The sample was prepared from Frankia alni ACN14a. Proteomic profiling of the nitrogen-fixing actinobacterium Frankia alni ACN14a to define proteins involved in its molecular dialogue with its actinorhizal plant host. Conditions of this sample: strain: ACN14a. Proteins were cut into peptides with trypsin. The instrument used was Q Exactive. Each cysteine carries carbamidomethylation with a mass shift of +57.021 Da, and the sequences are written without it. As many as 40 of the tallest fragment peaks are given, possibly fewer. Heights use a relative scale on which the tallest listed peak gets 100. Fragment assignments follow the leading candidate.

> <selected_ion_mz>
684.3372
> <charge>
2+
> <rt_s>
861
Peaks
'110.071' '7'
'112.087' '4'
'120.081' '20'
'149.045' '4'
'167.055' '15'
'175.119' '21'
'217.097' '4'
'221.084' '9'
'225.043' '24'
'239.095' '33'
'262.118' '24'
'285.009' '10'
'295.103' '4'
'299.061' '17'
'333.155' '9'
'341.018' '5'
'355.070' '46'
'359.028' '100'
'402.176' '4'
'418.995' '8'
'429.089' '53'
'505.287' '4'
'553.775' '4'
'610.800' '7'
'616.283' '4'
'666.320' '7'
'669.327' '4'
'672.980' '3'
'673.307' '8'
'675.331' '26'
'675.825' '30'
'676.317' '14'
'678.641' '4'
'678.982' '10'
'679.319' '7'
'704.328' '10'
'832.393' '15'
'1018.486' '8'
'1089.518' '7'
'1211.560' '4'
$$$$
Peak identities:
175.119  y1
505.287  y4
553.775  y10++
610.800  y11++
262.118  b2
333.155  b3
704.328  y6-NH3
832.393  y7-NH3
1018.486  y9-NH3
1089.518  y10-NH3
402.176  b4-H2O
675.331  precursor-H2O++
675.825  precursor-NH3++
112.087  immonium R-NH3
120.081  immonium F
Plausible peptides:
  FNASVQSESSRR | fairly high, 90%
PTMs: none
Elemental formula: C55H90N20O21
Monoisotopic mass: 1366.6589 Da
Precursor mass error: +0.7 ppm
Explained intensity: 33%
Backbone bonds with an ion: 5 of 11
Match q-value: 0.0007
Protein match: Uncharacterized protein (FRAAL1141, Q0RRL3)
Residues: 445-456
Species: Frankia alni
Measured neutral mass: 1366.660 Da
Residues the ladder does not order: S4-E8, S9-R11